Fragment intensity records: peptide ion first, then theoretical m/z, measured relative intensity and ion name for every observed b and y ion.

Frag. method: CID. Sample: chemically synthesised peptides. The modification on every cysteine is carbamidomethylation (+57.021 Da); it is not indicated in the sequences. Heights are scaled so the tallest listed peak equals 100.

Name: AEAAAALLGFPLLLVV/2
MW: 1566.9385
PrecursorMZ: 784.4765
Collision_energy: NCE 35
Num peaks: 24
272.124 1 b3
330.239 2 y3
343.161 1 b4
414.198 3 b5
443.323 1 y4
485.235 10 b6
556.407 1 y5
598.320 40 b7
653.460 36 y6
711.404 100 b8
768.425 24 b9
800.528 16 y7
857.549 54 y8
915.493 42 b10
970.634 43 y9
1012.546 1 b11
1083.718 13 y10
1125.630 6 b12
1154.755 4 y11
1225.792 2 y12
1238.714 18 b13
1296.829 1 y13
1351.798 47 b14
1450.867 1 b15

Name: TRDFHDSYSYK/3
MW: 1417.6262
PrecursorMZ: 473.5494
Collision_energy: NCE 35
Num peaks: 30
147.113 3 y1
187.095 1 b3²⁺
199.108 1 y3²⁺
258.156 2 b2
260.629 1 b4²⁺
310.176 3 y2
324.155 1 y5²⁺
329.159 27 b5²⁺
373.183 100 b3
386.672 44 b6²⁺
397.208 4 y3
430.188 13 b7²⁺
450.198 14 y7²⁺
511.720 5 b8²⁺
520.251 14 b4
523.733 94 y8²⁺
555.236 11 b9²⁺
560.271 7 y4
581.246 3 y9²⁺
636.768 8 b10²⁺
647.304 24 y5
657.310 5 b5
659.297 1 y10²⁺
762.330 45 y6
772.337 2 b6
859.369 1 b7
899.389 1 y7
1022.433 1 b8
1046.458 1 y8
1109.465 1 b9

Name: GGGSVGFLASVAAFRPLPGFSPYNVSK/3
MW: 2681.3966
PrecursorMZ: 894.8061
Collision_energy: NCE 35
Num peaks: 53
259.104 1 b4
333.213 1 y3
354.190 1 y6²⁺
358.172 4 b5
415.194 2 b6
447.256 2 y4
471.240 3 y8²⁺
548.277 6 y10²⁺
562.262 4 b7
610.320 3 y5
653.346 6 y12²⁺
675.346 6 b8
689.367 11 b15²⁺
707.372 7 y6
731.396 19 y13²⁺
746.383 14 b9
794.404 13 y7
794.436 13 b17²⁺
833.415 28 b10
840.449 39 y15²⁺
842.962 11 b18²⁺
871.473 13 b19²⁺
875.967 61 y16²⁺
925.502 55 y17²⁺
932.484 9 b11
941.473 4 y8
969.018 77 y18²⁺
988.523 6 b21²⁺
998.494 5 y9
1003.521 9 b12
1004.536 66 y19²⁺
1037.049 5 b22²⁺
1061.078 53 y20²⁺
1074.558 9 b13
1095.547 14 y10
1118.581 10 b23²⁺
1134.612 40 y21²⁺
1163.123 100 y22²⁺
1175.603 3 b24²⁺
1212.657 16 y23²⁺
1221.626 18 b14
1256.173 7 y24²⁺
1268.653 6 b26²⁺
1284.684 2 y25²⁺
1305.684 8 y12
1377.727 1 b15
1461.785 1 y13
1474.780 1 b16
1587.864 1 b17
1608.853 1 y14
1679.890 1 y15
1684.917 1 b18
1750.927 1 y16

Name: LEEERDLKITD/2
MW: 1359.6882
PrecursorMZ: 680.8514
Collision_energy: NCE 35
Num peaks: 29
235.092 5 y2
243.134 4 b2
295.181 1 y5²⁺
329.164 1 b5²⁺
348.177 3 y3
372.177 1 b3
386.677 1 b6²⁺
430.745 1 y7²⁺
443.219 1 b7²⁺
476.271 5 y4
495.267 4 y8²⁺
501.219 1 b4
507.267 15 b8²⁺
559.788 12 y9²⁺
563.809 100 b9²⁺
589.356 13 y5
614.333 38 b10²⁺
624.309 3 y10²⁺
657.320 3 b5
704.383 1 y6
772.347 32 b6
860.484 3 y7
885.431 31 b7
989.526 3 y8
1013.526 40 b8
1118.569 3 y9
1126.610 8 b9
1227.658 1 b10
1247.611 1 y10

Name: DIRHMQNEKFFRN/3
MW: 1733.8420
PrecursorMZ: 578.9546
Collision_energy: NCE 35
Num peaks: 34
193.113 1 b3²⁺
229.118 6 b2
289.162 12 y2
292.153 3 y4²⁺
327.163 6 b5²⁺
356.200 16 y5²⁺
385.219 25 b3
391.192 37 b6²⁺
420.722 9 y6²⁺
436.230 43 y3
448.214 64 b7²⁺
477.743 20 y7²⁺
512.735 100 b8²⁺
522.278 65 b4
576.783 1 b9²⁺
583.299 46 y4
607.293 37 y9²⁺
650.317 23 b10²⁺
653.319 51 b5
675.822 47 y10²⁺
711.394 55 y5
723.851 10 b11²⁺
753.873 38 y11²⁺
781.377 38 b6
801.902 42 b12²⁺
810.415 7 y12²⁺
840.436 22 y6
895.420 17 b7
954.479 26 y7
1024.463 33 b8
1082.538 3 y8
1152.558 1 b9
1213.578 1 y9
1350.637 1 y10

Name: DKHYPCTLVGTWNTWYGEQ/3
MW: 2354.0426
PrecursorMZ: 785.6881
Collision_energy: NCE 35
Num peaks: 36
244.129 1 b2
276.119 1 y2
333.140 4 y3
381.188 1 b3
401.171 1 b6²⁺
451.695 1 b7²⁺
496.204 9 y4
508.237 7 b8²⁺
544.251 6 b4
557.771 22 b9²⁺
586.282 4 b10²⁺
636.806 6 b11²⁺
641.304 1 b5
682.283 5 y5
729.845 11 b12²⁺
801.335 1 b6
837.391 9 b14²⁺
897.374 4 y7
902.383 1 b7
930.430 35 b15²⁺
1011.962 53 b16²⁺
1015.467 1 b8
1040.473 15 b17²⁺
1056.468 1 y17²⁺
1083.453 5 y8
1104.994 100 b18²⁺
1114.535 1 b9
1120.515 1 y18²⁺
1171.556 1 b10
1184.501 1 y9
1241.522 12 y10
1272.604 1 b11
1340.591 2 y11
1453.675 1 y12
1458.683 1 b12
1554.722 1 y13

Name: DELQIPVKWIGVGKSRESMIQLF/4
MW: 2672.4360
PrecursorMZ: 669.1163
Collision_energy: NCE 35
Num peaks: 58
245.077 25 b2
279.170 55 y2
358.161 18 b3
407.229 35 y3
413.557 2 y10³⁺
432.564 1 y11³⁺
462.263 3 b8²⁺
465.587 4 y12³⁺
484.594 5 y13³⁺
486.219 22 b4
512.268 6 y8²⁺
520.313 11 y4
522.289 16 y14³⁺
555.303 33 b9²⁺
555.784 33 y9²⁺
584.315 12 y15³⁺
611.845 45 b10²⁺
627.013 15 y16³⁺
646.027 14 b17³⁺
651.353 98 y5
660.036 25 y17³⁺
689.890 41 b12²⁺
692.387 73 y18³⁺
696.356 6 b6
718.401 53 b13²⁺
726.387 87 y13²⁺
730.082 42 y19³⁺
738.385 5 y6
756.412 100 b20³⁺
772.768 84 y20³⁺
782.448 19 b14²⁺
782.929 19 y14²⁺
795.425 17 b7
825.964 19 b15²⁺
836.793 19 b22³⁺
853.477 6 y22³⁺
867.428 7 y7
875.969 7 y15²⁺
923.520 9 b8
968.536 7 b17²⁺
989.551 1 y17²⁺
1012.052 20 b18²⁺
1023.529 2 y8
1077.572 13 b19²⁺
1094.619 9 y19²⁺
1109.599 21 b9
1110.561 13 y9
1134.115 10 b20²⁺
1158.648 1 y20²⁺
1222.683 13 b10
1238.656 1 y10
1254.686 1 b22²⁺
1279.704 8 b11
1279.712 8 y22²⁺
1295.678 1 y11
1378.773 8 b12
1435.794 4 b13
1451.767 1 y13

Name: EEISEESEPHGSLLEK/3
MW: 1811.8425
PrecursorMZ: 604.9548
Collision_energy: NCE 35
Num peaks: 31
195.123 1 y3²⁺
259.092 2 b2
276.155 1 y2
295.181 1 y5²⁺
372.177 1 b3
389.239 1 y3
392.222 1 y7²⁺
459.209 1 b4
502.324 1 y4
505.269 6 y9²⁺
548.785 24 y10²⁺
584.244 1 b10²⁺
588.251 3 b5
589.356 1 y5
613.307 26 y11²⁺
646.377 2 y6
656.270 1 b12²⁺
677.828 28 y12²⁺
712.812 9 b13²⁺
717.294 1 b6
721.344 100 y13²⁺
769.354 1 b14²⁺
777.886 17 y14²⁺
783.436 1 y7
804.326 1 b7
833.876 1 b15²⁺
842.407 1 y15²⁺
880.489 2 y8
933.368 1 b8
1009.531 1 y9
1096.563 1 y10

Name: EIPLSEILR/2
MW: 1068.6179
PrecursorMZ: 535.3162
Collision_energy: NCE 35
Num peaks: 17
175.119 1 y1
243.134 4 b2
288.203 1 y2
340.187 1 b3
401.287 2 y3
414.253 100 y7²⁺
453.271 2 b4
470.795 1 y8²⁺
530.330 2 y4
540.303 1 b5
617.362 3 y5
669.345 1 b6
730.446 1 y6
782.429 1 b7
827.499 19 y7
895.513 1 b8
940.583 1 y8

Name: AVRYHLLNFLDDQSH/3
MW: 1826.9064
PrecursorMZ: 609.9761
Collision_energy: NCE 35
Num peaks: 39
186.087 1 y3²⁺
243.109 3 y2
301.114 1 y5²⁺
314.172 13 b5²⁺
327.214 2 b3
357.656 3 y6²⁺
370.714 68 b6²⁺
371.167 68 y3
427.256 50 b7²⁺
431.190 2 y7²⁺
484.277 100 b8²⁺
486.194 18 y4
488.212 4 y8²⁺
490.277 2 b4
544.754 14 y9²⁺
557.811 82 b9²⁺
601.221 34 y5
601.296 34 y10²⁺
614.353 2 b10²⁺
627.336 37 b5
669.826 2 y11²⁺
671.867 26 b11²⁺
714.305 53 y6
729.380 26 b12²⁺
740.420 23 b6
751.357 2 y12²⁺
793.410 13 b13²⁺
829.408 10 y13²⁺
836.926 28 b14²⁺
853.504 14 b7
861.374 29 y7
967.547 4 b8
975.417 50 y8
1088.501 13 y9
1114.616 1 b9
1201.585 1 y10
1227.700 1 b10
1342.727 1 b11
1457.754 1 b12

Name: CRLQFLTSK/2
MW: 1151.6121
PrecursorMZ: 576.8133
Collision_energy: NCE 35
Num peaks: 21
234.145 27 y2
279.644 1 b4²⁺
298.176 3 y5²⁺
317.139 15 b2
335.193 44 y3
353.179 4 b5²⁺
362.205 3 y6²⁺
409.721 5 b6²⁺
430.223 15 b3
448.277 19 y4
460.245 14 b7²⁺
496.798 5 y8²⁺
558.282 76 b4
595.345 15 y5
705.350 40 b5
723.404 4 y6
818.434 100 b6
836.488 17 y7
919.482 90 b7
992.589 1 y8
1006.514 43 b8